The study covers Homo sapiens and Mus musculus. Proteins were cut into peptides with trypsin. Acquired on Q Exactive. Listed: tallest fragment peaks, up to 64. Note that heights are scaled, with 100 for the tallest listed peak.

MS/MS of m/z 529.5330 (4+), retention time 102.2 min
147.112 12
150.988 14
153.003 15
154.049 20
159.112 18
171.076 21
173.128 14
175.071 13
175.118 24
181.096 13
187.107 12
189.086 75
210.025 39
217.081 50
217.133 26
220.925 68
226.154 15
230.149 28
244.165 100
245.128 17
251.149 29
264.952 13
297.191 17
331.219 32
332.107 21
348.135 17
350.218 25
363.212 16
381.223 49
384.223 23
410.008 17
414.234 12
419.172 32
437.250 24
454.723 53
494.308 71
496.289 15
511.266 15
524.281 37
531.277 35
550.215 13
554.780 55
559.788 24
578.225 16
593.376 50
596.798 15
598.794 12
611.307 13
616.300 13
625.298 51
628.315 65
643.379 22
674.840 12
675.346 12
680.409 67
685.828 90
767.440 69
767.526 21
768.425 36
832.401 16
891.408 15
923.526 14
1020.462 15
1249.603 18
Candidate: TKDGKLPFCAMGVSSVIHPK (confidence 99%)
Calculated mass: 2114.1017 Da | Backbone bonds with an ion: 12 of 19 | Organism: Homo sapiens
Labelled peaks:
244.165  y2
494.308  y4
767.440  y7
680.409  y6
625.298  b12²⁺
593.376  y5
381.223  y3
531.277  b10²⁺
419.172  internal-PFCA
230.149  b2
350.218  internal-VIH
437.250  internal-SVIH
384.223  y7²⁺
643.379  b6
1249.603  b12
348.135  internal-PFC
297.191  y5²⁺
363.212  y3-H2O
226.154  y2-H2O
596.798  b11²⁺
923.526  y9
616.300  b12-H2O²⁺
550.215  internal-PFCAM
147.112  y1
675.346  b13²⁺+i
674.840  b13²⁺
414.234  internal-DGKL